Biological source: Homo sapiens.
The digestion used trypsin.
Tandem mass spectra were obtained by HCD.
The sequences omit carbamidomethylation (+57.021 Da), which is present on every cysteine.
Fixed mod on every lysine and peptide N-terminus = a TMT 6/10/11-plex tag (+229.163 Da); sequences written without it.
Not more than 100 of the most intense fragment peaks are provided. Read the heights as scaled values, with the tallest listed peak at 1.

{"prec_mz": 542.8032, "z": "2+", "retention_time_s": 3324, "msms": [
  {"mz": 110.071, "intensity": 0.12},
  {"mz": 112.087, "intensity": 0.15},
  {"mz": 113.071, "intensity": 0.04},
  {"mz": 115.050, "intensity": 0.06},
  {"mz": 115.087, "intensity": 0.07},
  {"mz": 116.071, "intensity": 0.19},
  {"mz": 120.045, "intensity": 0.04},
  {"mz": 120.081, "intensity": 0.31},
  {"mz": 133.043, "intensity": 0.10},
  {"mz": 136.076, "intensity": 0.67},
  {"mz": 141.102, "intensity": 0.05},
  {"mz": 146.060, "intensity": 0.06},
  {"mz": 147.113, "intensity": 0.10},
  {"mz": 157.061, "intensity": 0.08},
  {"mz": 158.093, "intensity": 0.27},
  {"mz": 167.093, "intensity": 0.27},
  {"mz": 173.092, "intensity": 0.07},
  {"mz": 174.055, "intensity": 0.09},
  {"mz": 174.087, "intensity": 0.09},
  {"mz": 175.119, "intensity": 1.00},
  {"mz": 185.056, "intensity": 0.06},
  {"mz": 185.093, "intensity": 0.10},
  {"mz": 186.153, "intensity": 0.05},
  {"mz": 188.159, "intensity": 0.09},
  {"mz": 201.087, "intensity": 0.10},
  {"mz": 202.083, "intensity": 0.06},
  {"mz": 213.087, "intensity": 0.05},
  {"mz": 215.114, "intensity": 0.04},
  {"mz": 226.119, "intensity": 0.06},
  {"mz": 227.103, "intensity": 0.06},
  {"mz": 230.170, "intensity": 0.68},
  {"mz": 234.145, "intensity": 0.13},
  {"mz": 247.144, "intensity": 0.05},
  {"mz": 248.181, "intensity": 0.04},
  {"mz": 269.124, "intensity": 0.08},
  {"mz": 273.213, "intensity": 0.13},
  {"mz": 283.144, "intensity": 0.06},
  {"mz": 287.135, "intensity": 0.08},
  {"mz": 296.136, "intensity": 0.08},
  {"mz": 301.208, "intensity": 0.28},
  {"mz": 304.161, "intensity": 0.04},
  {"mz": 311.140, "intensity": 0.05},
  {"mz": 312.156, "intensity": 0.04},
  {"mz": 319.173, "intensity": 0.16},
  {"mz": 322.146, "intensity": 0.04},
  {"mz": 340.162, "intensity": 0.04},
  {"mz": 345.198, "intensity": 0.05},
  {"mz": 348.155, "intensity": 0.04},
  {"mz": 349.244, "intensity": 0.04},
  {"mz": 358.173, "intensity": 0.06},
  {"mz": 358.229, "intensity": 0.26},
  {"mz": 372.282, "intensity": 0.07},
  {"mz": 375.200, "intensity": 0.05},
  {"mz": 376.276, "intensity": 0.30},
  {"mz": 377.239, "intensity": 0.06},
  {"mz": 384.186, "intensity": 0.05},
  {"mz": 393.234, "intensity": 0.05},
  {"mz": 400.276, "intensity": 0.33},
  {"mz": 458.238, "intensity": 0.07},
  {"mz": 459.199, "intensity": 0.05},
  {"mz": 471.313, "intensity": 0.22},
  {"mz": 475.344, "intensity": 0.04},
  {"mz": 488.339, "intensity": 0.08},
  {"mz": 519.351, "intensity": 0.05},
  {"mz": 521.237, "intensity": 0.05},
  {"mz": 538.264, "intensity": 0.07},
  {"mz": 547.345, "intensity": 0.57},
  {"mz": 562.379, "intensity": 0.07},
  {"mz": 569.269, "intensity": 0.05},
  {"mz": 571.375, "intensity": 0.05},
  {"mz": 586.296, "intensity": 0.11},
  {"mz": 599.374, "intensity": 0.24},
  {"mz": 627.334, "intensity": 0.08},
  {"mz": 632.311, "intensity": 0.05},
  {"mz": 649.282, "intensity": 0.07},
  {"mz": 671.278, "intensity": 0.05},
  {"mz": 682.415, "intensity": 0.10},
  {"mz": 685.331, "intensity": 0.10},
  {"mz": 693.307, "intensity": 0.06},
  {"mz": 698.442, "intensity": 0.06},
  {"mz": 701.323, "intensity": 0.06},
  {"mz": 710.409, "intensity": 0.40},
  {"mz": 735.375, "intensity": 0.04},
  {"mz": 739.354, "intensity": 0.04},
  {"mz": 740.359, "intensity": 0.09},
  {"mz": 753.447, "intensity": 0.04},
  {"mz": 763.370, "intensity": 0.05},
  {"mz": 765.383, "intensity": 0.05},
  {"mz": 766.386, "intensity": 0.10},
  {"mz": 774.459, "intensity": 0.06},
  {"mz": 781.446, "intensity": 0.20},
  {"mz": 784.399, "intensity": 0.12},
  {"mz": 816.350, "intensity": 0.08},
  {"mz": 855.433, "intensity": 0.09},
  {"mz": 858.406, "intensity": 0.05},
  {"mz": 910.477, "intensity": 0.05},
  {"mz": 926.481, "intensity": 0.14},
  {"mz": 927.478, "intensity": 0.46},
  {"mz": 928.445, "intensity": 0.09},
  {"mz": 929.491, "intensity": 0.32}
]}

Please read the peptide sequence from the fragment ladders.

The precursor's neutral mass is 1083.592 Da, given m/z 542.8032 and charge 2+.

In the y series, reading runs from the C-terminus and begins at water plus a proton (19.018):
y1 175.119: +156.101 = R
y2 304.161: +129.042 = E
y3 375.200: +71.039 = A
y4 538.264: +163.064 = Y
y5 685.331: +147.067 = F
y6 784.399: +99.068 = V
From the final y ion to the full peptide (MH+): 300.20 = A with the terminal +229.16

Start at 1.007 (a proton) and follow the b series from the N-terminus:
b1 301.208: +300.201 = A with the terminal +229.16
b2 400.276: +99.068 = V
b3 547.345: +147.069 = F
b4 710.409: +163.064 = Y
b5 781.446: +71.037 = A
Taking water and the last b ion from MH+ leaves 285.14 = a gap that fits E + R, or V + W (order open)

The matched sequence, AVFYAER, has a theoretical mass of 1083.592 Da.

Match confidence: 99%
Labelled peaks:
imm(R-NH3)	112.087
imm(F)	120.081
imm(Y)	136.076
y1-NH3	158.093
y1	175.119
cleaved tag	230.170
a1	273.213
y2-NH3	287.135
b1	301.208
y2	304.161
y3-NH3	358.173
a2	372.282
y3	375.200
y6-NH3++	384.186
b2	400.276
a3	519.351
y4-NH3	521.237
y4	538.264
b3	547.345
a4	682.415
y5	685.331
b4	710.409
a5	753.447
y6-H2O	766.386
b5	781.446
y6	784.399